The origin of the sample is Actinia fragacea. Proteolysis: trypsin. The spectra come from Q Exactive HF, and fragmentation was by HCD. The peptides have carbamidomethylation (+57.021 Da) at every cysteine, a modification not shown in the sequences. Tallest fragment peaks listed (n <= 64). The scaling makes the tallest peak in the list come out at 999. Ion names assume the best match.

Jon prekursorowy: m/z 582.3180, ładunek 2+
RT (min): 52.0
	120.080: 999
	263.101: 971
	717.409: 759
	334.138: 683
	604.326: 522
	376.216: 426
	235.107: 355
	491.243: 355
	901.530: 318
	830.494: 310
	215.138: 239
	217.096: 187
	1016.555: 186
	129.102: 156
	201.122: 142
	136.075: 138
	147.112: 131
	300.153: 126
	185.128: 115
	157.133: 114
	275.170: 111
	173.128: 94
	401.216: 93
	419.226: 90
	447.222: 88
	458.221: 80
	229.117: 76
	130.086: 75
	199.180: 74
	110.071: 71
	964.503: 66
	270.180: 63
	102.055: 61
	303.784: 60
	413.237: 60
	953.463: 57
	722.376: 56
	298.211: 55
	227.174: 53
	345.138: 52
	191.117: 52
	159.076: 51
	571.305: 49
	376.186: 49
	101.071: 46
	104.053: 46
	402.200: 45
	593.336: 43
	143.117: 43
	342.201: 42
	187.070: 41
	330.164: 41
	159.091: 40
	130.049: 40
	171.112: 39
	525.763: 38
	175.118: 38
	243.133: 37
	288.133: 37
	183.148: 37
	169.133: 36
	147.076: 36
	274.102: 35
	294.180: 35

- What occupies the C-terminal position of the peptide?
  K = lysine.

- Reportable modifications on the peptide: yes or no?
  No modification to report.

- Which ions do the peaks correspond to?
  120.080: immonium F, 129.102: y(1)-H2O, 130.086: y(1)-NH3, 147.112: y(1), 157.133: internal-AL-CO, 159.076: internal-TG, 185.128: internal-AL, 187.070: internal-DA, 199.180: internal-LL-CO, 201.122: y(2)-NH3, 227.174: internal-LL, 229.117: internal-ID, 235.107: a(2), 263.101: b(2), 274.102: internal-DTG, 275.170: y(3), 298.211: internal-ALL, 300.153: internal-DAL, 330.164: internal-IDT, 334.138: b(3), 342.201: internal-LID, 345.138: internal-DTGA, 376.216: y(4), 413.237: internal-DALL, 419.226: a(4), 447.222: b(4), 491.243: y(5), 604.326: y(6), 717.409: y(7), 830.494: y(8), 901.530: y(9), 1016.555: y(10)

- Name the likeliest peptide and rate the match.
  FDALLIDTGAK [0.99]

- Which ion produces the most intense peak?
  m/z 120.080 is immonium F: the immonium ion of phenylalanine.

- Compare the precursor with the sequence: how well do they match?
  A theoretical m/z of 582.3190 puts the error at -1.7 ppm.

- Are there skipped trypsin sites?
  It has none.